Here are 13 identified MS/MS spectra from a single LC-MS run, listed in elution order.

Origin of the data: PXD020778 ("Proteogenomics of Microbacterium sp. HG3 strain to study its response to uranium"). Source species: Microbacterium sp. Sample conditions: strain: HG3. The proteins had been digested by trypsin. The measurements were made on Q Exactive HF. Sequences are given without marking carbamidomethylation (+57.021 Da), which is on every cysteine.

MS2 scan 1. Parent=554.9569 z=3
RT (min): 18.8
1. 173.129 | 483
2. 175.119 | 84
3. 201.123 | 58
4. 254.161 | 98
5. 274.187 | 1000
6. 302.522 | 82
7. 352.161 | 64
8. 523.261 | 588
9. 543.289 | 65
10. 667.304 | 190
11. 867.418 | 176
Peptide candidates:
  TVSVEHVDPRPGDVR | strong
Peak identities: a(2) = 173.129; y(1) = 175.119; b(2) = 201.123; PR internal = 254.161; y(2) = 274.187; HVD internal = 352.161; PRPGD internal = 523.261; y(5) = 543.289; b(8) = 867.418

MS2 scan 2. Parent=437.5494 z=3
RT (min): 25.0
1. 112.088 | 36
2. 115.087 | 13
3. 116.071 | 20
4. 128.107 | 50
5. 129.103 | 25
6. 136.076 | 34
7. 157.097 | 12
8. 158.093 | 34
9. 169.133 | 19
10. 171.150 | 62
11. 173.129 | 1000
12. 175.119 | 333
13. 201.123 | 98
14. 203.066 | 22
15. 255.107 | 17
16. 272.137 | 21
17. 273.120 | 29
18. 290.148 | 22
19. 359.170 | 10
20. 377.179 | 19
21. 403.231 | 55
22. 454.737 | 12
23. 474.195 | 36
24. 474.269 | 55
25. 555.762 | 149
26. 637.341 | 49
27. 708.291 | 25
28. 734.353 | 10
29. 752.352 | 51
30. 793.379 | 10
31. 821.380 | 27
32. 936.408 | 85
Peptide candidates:
  SLSDRDYALDR | very strong
Peak identities: imm R-NH3 = 112.088; imm Y = 136.076; y(1)-NH3 = 158.093; a(2) = 173.129; y(1) = 175.119; b(2) = 201.123; SD internal = 203.066; y(2)-H2O = 272.137; y(2)-NH3 = 273.120; y(2) = 290.148; SDR internal = 359.170; y(3) = 403.231; y(7)^2+ = 454.737; SDRD internal = 474.195; y(4) = 474.269; y(9)^2+ = 555.762; y(5) = 637.341; y(6)-H2O = 734.353; y(6) = 752.352

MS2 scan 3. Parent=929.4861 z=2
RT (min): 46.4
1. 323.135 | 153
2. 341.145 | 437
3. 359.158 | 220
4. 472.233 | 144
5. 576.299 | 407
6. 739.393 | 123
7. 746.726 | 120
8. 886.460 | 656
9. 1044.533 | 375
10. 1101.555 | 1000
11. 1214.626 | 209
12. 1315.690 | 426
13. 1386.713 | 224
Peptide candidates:
  ETQIATLGGTPNVAEQTK | strong
Peak identities: b(3)-H2O = 341.145; b(3) = 359.158; b(4) = 472.233; y(5) = 576.299; b(7)-H2O = 739.393; y(8) = 886.460; y(10) = 1044.533; y(11) = 1101.555; y(12) = 1214.626; y(13) = 1315.690; y(14) = 1386.713

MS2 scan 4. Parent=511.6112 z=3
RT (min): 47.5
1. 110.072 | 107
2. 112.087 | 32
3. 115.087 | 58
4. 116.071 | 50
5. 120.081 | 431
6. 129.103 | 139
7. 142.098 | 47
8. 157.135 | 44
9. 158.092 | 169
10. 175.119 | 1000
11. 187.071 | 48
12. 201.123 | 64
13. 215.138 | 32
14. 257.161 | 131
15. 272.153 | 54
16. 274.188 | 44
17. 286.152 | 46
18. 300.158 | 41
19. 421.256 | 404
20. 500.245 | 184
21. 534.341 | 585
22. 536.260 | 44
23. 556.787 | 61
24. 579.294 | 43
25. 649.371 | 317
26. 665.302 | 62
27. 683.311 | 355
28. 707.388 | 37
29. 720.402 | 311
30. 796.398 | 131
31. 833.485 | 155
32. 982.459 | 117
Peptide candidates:
  ERREELADIFVR | very strong
Peak identities: imm R-NH3 = 112.087; imm F = 120.081; y(1)-NH3 = 158.092; y(1) = 175.119; AD internal = 187.071; y(2)-NH3 = 257.161; y(2) = 274.188; b(2) = 286.152; LAD internal = 300.158; y(3) = 421.256; b(8)^2+ = 500.245; y(4) = 534.341; b(9)^2+ = 556.787; y(5) = 649.371; b(5)-NH3 = 683.311; y(6) = 720.402; b(6)-NH3 = 796.398; y(7) = 833.485; b(8)-NH3 = 982.459

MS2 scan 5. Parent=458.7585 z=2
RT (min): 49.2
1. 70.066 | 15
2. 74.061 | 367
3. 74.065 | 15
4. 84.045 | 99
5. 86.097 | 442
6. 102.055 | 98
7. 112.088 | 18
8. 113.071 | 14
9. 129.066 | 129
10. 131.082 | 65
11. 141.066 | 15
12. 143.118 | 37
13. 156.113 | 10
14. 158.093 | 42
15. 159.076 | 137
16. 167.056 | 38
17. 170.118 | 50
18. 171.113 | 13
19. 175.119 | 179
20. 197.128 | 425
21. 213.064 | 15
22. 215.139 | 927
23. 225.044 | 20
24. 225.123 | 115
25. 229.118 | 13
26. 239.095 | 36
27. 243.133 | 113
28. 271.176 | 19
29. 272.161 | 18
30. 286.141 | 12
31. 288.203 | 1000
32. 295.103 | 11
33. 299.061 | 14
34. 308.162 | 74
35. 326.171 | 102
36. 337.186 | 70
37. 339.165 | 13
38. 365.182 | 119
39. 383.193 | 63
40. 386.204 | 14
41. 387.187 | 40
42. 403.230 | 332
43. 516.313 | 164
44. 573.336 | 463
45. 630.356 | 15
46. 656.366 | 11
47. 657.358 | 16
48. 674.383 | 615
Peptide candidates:
  EITGLDLR | very strong
Peak identities: imm T = 74.061; imm E-H2O = 84.045; imm L/I = 86.097; a(1) = 102.055; imm R-NH3 = 112.088; TG-CO internal = 131.082; TG-H2O internal = 141.066; GL-CO internal = 143.118; y(1)-NH3 = 158.093; TG internal = 159.076; GL internal = 171.113; y(1) = 175.119; a(2) = 215.139; b(2)-H2O = 225.123; LD internal = 229.118; b(2) = 243.133; y(2)-NH3 = 271.176; ITG internal = 272.161; GLD internal = 286.141; y(2) = 288.203; b(3)-H2O = 326.171; b(4)-H2O = 383.193; y(3)-NH3 = 386.204; TGLD internal = 387.187; y(3) = 403.230; y(4) = 516.313; y(5) = 573.336; y(6)-H2O = 656.366; y(6)-NH3 = 657.358; y(6) = 674.383

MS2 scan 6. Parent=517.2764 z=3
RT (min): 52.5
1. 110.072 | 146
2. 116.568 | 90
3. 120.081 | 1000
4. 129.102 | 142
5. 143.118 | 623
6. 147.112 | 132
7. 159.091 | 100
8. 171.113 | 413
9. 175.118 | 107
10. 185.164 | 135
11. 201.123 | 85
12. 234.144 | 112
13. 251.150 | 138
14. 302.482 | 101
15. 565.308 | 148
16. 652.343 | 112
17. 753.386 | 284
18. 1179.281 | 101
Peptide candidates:
  HLLANTFTSAYVRG | strong
Peak identities: imm H = 110.072; imm F = 120.081; b(2) = 251.150; y(5) = 565.308; y(6) = 652.343; y(7) = 753.386

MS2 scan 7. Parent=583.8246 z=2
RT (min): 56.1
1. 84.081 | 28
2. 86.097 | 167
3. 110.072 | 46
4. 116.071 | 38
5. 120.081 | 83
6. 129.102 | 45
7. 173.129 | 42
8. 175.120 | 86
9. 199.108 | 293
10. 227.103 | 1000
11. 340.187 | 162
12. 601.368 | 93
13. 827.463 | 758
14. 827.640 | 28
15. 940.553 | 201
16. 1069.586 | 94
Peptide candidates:
  PELPEVEVVR | very strong
Peak identities: imm L/I = 86.097; y(1) = 175.120; a(2) = 199.108; b(2) = 227.103; b(3) = 340.187; y(5) = 601.368; y(7) = 827.463; y(8) = 940.553; y(9) = 1069.586

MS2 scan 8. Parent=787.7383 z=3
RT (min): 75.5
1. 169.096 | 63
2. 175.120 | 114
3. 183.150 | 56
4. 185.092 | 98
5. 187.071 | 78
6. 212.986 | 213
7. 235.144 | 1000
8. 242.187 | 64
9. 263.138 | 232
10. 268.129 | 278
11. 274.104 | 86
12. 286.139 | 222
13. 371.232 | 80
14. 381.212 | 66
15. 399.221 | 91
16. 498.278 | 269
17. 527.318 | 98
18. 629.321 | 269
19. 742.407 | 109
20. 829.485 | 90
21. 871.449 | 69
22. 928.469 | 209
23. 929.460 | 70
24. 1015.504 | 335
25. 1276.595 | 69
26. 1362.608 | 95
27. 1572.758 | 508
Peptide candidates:
  VYPSTLKPISEMSGELMSHVR | very strong
Peak identities: y(1) = 175.120; PS internal = 185.092; GE internal = 187.071; a(2) = 235.144; LK internal = 242.187; b(2) = 263.138; PST-H2O internal = 268.129; SGE internal = 274.104; PST internal = 286.139; y(4) = 498.278; PSTLK internal = 527.318; y(5) = 629.321; y(6) = 742.407; y(7) = 871.449; y(8) = 928.469; y(9) = 1015.504; y(12) = 1362.608; y(14) = 1572.758

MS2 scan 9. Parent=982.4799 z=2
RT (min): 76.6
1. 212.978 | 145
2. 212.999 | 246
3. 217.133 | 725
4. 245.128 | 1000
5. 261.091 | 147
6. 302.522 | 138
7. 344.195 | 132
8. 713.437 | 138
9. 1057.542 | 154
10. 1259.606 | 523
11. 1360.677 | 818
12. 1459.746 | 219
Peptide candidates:
  MEPFVTSDTENPALSGLR | strong
Peak identities: PF-CO internal = 217.133; PF internal = 245.128; b(2) = 261.091; y(7) = 713.437; y(12) = 1259.606; y(13) = 1360.677; y(14) = 1459.746

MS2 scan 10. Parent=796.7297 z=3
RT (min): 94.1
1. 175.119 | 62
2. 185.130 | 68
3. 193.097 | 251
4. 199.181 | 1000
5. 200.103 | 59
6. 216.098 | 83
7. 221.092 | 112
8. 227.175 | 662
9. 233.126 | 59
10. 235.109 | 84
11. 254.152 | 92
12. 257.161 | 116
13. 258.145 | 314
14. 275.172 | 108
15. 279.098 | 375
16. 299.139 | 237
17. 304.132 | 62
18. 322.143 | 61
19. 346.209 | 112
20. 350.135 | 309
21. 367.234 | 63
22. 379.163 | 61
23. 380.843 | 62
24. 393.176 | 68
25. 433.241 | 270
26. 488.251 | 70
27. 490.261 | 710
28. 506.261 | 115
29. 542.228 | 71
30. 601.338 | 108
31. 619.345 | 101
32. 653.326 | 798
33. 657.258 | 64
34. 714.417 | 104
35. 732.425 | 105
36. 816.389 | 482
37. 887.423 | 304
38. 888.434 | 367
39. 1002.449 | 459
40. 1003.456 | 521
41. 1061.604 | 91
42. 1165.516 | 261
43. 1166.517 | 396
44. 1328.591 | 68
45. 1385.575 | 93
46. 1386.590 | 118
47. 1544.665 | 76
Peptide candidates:
  IILGTYALSAGYYDAYYGSAQK | very strong
Peak identities: AL internal = 185.130; GY-CO internal = 193.097; a(2) = 199.181; AQ internal = 200.103; SAG internal = 216.098; GY internal = 221.092; b(2) = 227.175; YA internal = 235.109; y(2)-H2O = 257.161; y(2)-NH3 = 258.145; y(2) = 275.172; YD internal = 279.098; y(3) = 346.209; YDA internal = 350.135; SAGY internal = 379.163; GTYA internal = 393.176; y(4) = 433.241; y(5) = 490.261; y(6) = 653.326; b(7)-H2O = 714.417; b(7) = 732.425; y(7) = 816.389; y(8) = 887.423; y(9) = 1002.449; y(9) isotope = 1003.456; y(10) = 1165.516; y(11) = 1328.591

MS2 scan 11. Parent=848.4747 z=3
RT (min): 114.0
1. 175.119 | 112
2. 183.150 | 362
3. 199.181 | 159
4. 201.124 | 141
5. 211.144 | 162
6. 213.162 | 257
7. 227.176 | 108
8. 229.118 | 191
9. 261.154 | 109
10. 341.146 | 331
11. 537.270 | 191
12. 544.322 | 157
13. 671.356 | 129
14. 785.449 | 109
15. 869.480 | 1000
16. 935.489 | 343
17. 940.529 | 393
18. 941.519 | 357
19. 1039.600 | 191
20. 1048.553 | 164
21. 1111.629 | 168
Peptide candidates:
  LLTDVELPVGPADLAVAPIDAQAVR | strong
Peak identities: y(1) = 175.119; LP-CO internal = 183.150; a(2) = 199.181; VE-CO internal = 201.124; LP internal = 211.144; b(2) = 227.176; VE internal = 229.118; GPAD internal = 341.146; PVGPAD internal = 537.270; y(5) = 544.322; b(6) = 671.356; y(8) = 869.480; y(9) = 940.529; y(10) = 1039.600

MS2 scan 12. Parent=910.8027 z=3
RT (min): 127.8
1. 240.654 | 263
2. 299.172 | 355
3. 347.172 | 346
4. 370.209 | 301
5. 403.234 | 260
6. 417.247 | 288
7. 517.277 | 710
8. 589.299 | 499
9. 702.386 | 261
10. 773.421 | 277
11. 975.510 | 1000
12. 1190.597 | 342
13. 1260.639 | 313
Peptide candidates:
  AVQAFIPIDSDAELADVTTALGDELR | strong
Peak identities: b(3) = 299.172; QAF internal = 347.172; b(4) = 370.209; y(3) = 417.247; b(5) = 517.277; y(5) = 589.299; y(6) = 702.386; y(7) = 773.421; y(9) = 975.510; y(12) = 1260.639

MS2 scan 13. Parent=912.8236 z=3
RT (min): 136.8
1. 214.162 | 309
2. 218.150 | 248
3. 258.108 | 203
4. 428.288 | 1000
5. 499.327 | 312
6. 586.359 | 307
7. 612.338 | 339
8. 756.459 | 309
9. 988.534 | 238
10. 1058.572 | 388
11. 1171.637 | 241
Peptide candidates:
  LAAADAVIAAADGGIDAVIACAGISAPIAK | strong
Peak identities: y(2) = 218.150; AAD internal = 258.108; y(4) = 428.288; y(5) = 499.327; y(6) = 586.359; b(7) = 612.338; y(8) = 756.459; y(11) = 1058.572; y(12) = 1171.637